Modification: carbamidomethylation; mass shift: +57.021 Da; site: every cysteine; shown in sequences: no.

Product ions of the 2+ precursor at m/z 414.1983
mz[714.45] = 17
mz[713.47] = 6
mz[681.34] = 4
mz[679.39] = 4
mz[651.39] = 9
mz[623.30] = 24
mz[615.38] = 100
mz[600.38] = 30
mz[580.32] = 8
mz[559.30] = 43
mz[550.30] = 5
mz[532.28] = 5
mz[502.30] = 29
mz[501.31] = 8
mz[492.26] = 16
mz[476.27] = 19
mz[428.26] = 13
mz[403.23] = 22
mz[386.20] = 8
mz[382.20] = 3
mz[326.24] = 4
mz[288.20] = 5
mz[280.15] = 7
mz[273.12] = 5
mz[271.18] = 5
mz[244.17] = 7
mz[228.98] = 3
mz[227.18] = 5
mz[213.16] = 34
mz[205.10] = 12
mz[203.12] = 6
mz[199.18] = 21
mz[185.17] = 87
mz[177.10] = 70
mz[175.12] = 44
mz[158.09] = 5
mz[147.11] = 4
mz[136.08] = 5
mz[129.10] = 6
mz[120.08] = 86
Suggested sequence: GFM(ox)GMLR
Confidence in the match: 50%
Close rivals: GFMGM(ox)LR - 45%
Peak assignments under the best match: y_1 (175.12); y_2 (288.20); y_4 (476.27); y_5 (623.30); b_2 (205.10); y_1-NH3 (158.09); y_2-NH3 (271.18); y_5-CH4SO (559.30); a_2 (177.10); prec-CH4SO²⁺ (382.20); immonium F (120.08)

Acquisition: Sample details: organism: Metallosphaera javensis; material: whole cells; treatment: none (host monoculture). The protease used was trypsin. Acquisition: HCD on Orbitrap Exploris 480.